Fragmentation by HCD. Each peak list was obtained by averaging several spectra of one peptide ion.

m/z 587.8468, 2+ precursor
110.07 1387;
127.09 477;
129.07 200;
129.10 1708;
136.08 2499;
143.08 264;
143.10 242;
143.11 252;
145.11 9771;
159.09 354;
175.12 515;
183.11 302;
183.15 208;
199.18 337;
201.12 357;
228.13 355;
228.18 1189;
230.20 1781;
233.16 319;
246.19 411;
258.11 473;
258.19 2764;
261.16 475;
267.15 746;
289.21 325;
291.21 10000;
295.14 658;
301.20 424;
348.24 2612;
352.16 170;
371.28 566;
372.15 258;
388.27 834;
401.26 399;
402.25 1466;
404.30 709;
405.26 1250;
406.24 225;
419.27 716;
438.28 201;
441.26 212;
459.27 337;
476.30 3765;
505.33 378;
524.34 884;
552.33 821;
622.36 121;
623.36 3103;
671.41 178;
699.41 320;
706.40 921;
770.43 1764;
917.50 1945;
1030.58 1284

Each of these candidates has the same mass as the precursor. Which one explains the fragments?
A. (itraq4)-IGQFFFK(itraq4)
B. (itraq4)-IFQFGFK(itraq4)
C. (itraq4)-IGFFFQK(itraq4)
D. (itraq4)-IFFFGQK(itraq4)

Answer: D
Tally of matched b and y ions: 5 for A, 7 for B, 5 for C and 9 for D.

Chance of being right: 99%
Peak annotations:
ion	m/z
y1	291.21
y2	419.27
y3	476.30
y4	623.36
y5	770.43
y6	917.50
b1	258.19
b2	405.26
b3	552.33
y2-H2O	401.26
y2-NH3	402.25
a1	230.20
a3	524.34
internal-FF-CO	267.15
internal-FF	295.14
internal-FFG	352.16
whole tag	145.11